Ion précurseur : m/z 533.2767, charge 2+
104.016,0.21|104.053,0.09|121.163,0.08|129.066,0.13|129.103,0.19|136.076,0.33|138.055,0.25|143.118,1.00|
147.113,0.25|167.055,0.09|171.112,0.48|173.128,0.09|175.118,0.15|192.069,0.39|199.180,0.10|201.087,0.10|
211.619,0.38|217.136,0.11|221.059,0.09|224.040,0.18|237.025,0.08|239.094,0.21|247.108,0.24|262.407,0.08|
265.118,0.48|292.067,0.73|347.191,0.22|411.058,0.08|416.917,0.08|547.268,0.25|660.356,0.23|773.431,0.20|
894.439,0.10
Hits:
#1 EYLIAEAEK (99%)
Modified residues: none
Chemical formula: C48H76N10O17
Error: -0.1 ppm
Intensity explained: 28%
Species: Bacillus subtilis
Measured neutral mass: 1064.539 Da
Order not fixed by the main ion series: E1-Y2, A5-E6, A7-E8
Interpreted peaks:
129.103	y1-H2O
136.076	imm. Y
147.113	y1
265.118	a2
347.191	y3
547.268	y5
660.356	y6
773.431	y7

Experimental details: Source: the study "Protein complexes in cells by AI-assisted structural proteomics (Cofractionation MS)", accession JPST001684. The material is from Bacillus subtilis subsp. subtilis str. 168. The sample: strain: 168. Digested with trypsin. Spectra from Q Exactive.